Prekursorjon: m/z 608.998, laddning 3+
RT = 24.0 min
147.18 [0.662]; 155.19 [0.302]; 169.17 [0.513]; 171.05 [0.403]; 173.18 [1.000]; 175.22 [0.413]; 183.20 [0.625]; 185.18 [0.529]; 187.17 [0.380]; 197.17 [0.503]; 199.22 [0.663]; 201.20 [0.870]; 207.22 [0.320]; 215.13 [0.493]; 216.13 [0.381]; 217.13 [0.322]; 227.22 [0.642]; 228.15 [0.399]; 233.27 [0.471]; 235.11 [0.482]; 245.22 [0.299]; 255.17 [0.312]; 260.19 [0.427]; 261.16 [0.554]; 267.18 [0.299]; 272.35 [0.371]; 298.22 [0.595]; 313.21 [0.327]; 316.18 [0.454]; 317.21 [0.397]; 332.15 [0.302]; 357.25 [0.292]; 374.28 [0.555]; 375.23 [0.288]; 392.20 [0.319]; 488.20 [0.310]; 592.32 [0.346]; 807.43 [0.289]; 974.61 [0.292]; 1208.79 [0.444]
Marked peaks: [(147.18, "y1 +K"), (260.19, "y2 +L"), (374.28, "y3 +N"), (201.20, "b2 +LS"), (357.25, "y3-NH3"), (183.20, "b2-H2O"), (173.18, "a2")]
Plausible peptides:
- LSTSQTPHGQTSLINLK (90%)
Calculated mass: 1823.9741 Da; Backbone bonds with an ion: 4 of 16; Source protein: carnitine O-palmitoyltransferase (LOC550695, A0A7M7KYL4); Protein positions: 703-719; Organism: Apis mellifera; Stretches of unproven order: L1-S2, T3-I14

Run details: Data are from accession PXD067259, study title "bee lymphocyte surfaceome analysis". Material from Apis mellifera was analysed. Sample conditions: material: hemocytes; extract: cell-surface tryptic shaving peptides. The proteins were cleaved with trypsin. Tandem mass spectra were obtained on Orbitrap Exploris 240 by means of HCD fragmentation. Fragment masses are of low resolution, good to about 0.5 m/z.